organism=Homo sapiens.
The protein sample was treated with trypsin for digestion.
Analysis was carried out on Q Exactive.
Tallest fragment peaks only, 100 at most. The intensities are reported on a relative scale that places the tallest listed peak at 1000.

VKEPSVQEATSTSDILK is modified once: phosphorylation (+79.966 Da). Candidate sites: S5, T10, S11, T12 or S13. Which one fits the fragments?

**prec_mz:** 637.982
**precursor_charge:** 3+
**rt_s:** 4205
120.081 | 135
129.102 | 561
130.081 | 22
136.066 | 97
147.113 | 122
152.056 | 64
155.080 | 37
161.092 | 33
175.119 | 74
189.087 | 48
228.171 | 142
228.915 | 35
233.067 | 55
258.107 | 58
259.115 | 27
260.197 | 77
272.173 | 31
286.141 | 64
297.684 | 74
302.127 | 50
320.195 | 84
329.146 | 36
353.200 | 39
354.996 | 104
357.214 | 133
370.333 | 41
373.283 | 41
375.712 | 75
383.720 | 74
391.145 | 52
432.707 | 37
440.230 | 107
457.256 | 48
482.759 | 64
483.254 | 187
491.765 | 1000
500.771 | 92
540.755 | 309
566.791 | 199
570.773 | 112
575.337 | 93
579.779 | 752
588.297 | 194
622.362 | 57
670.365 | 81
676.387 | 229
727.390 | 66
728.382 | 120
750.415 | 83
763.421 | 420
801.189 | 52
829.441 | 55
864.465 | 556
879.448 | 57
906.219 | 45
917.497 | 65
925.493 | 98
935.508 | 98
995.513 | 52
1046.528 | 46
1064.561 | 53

y8 at 864.465, y9 at 935.508 and y10 at 1064.561 can be explained by S5 but not by T10. The evidence from y7 at 763.421, y8 at 864.465 and y9 at 935.508 fits S5 and not S11. Fits S5, not T12: y6 at 676.387, y7 at 763.421 and y8 at 864.465. Site: S5. Peptide: VKEPS(+79.97)VQEATSTSDILK.

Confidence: 0.99
Peak annotations:
- 147.113: y1
- 260.197: y2
- 373.283: y3
- 575.337: y5
- 676.387: y6
- 763.421: y7
- 864.465: y8
- 935.508: y9
- 1064.561: y10
- 228.171: b2
- 357.214: b3
- 129.102: y1-18
- 917.497: y9-18
- 1046.528: y10-18
- 588.297: y11-17^2
- 302.127: b5-18^2
- 622.362: b6-98
- 750.415: b7-98
- 375.712: b7-98^2
- 879.448: b8-98
- 440.230: b8-98^2
- 329.146: int QEA
- 391.145: int STSD